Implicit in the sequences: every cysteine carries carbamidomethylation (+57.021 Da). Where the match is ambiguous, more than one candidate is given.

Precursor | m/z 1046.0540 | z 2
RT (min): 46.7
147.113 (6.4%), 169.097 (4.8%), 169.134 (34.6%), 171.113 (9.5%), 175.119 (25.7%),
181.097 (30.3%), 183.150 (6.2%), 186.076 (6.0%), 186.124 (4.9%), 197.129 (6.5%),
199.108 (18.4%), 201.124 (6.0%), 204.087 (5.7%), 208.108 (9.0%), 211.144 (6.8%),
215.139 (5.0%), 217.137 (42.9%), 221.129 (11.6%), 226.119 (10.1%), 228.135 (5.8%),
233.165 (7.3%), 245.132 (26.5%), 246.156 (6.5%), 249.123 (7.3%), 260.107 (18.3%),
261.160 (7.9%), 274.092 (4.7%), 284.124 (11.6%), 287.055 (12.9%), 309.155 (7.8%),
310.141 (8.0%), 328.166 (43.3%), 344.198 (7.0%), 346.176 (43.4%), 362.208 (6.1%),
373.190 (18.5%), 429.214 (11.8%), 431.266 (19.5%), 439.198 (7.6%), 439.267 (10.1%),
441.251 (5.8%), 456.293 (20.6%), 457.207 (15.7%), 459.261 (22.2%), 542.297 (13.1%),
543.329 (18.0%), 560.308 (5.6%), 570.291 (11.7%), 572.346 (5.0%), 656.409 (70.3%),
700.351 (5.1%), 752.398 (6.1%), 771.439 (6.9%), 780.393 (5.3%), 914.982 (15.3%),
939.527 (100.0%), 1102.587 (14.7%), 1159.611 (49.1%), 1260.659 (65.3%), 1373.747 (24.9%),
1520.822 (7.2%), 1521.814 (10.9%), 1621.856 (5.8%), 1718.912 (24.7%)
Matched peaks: y1 = 175.119; y2 = 246.156; y4 = 456.293; y5 = 543.329; y6 = 656.409; y7 = 771.439; y9 = 939.527; y10 = 1102.587; y11 = 1159.611; y12 = 1260.659; y13 = 1373.747; y14 = 1520.822; y15 = 1621.856; y16 = 1718.912; b2 = 245.132; b3 = 373.190; y4-NH3 = 439.267; y14-NH3++ = 752.398; y17-H2O++ = 914.982; b6-H2O = 700.351; a2 = 217.137; int. PA = 169.097; int. PT-CO = 171.113; int. PT-H2O = 181.097; int. PL-CO = 183.150; int. IT-H2O = 197.129; int. PT = 199.108; int. IS = 201.124; int. PL = 211.144; int. IT = 215.139; int. TF-CO = 221.129; int. QP = 226.119; int. FI-CO = 233.165; int. TF = 249.123; int. MQ = 260.107; int. FI = 261.160; int. PAD = 284.124; int. PTF-H2O = 328.166; int. TFI-H2O = 344.198; int. PTF = 346.176; int. TFI = 362.208; int. PTFI = 459.261; int. PTFIT = 560.308; y14 M+1 = 1521.814
Possible identities: {"LMQPTFITGYPADISPLAR": "very high"}
Theoretical neutral mass: 2090.0870 Da; Precursor mass error: +3.1 ppm; Share of listed intensity explained: 81%; Backbone bonds with an ion: 15 of 18; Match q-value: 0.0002; From protein: Lysine--tRNA ligase (lysS, A0ABD4QRE5); Protein positions: 389-407; Taxon: Vibrio anguillarum; Residues the ladder does not order: L1-M2, P11-A12, P16-L17

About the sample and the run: In terms of species, the sample is from Vibrio anguillarum. The proteins underwent trypsin digestion. For these measurements the instrument was Q Exactive and fragmentation was done by HCD.